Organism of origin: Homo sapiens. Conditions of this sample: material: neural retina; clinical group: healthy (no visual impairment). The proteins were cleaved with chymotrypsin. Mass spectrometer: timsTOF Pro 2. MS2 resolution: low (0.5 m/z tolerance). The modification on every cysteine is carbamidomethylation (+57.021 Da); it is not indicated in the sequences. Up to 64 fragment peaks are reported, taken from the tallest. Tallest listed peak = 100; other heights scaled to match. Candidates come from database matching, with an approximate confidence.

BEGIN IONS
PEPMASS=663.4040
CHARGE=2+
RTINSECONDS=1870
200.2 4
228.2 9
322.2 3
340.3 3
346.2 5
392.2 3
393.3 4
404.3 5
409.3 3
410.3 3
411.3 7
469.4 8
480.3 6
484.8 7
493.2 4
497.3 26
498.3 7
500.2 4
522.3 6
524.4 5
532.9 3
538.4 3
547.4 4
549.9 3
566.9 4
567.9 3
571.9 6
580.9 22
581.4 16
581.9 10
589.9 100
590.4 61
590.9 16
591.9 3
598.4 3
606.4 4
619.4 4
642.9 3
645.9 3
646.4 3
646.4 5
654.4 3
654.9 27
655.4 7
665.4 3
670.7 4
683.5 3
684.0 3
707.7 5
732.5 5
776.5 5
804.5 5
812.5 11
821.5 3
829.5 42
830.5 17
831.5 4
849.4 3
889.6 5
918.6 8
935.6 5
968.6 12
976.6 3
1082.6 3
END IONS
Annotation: y7 829.5, b4 497.3, b10 2+ 580.9, y7 iso1 830.5, y8-NH3 968.6, y7-NH3 812.5, b2 228.2, a4 469.4, b4 iso1 498.3, b4-NH3 480.3, y4 522.3, y6 732.5, b7 804.5, a2 200.2, y3 409.3, y2 322.2, y3-NH3 392.2
Assignment: NLLRPPIISRF (confidence 0.99)
Molecular formula: C62H104N18O14
Theoretical neutral mass: 1324.7979 Da
Precursor error: -3.4 ppm
Cleavages seen: 7 of 10
Protein match: Retinoschisin (RS1, O15537)
Species: Homo sapiens
Neutral mass: 1324.793 Da
Specificity: one end was not made by the enzyme
Order taken from the database: N1-L2, L3-R4, P6-I7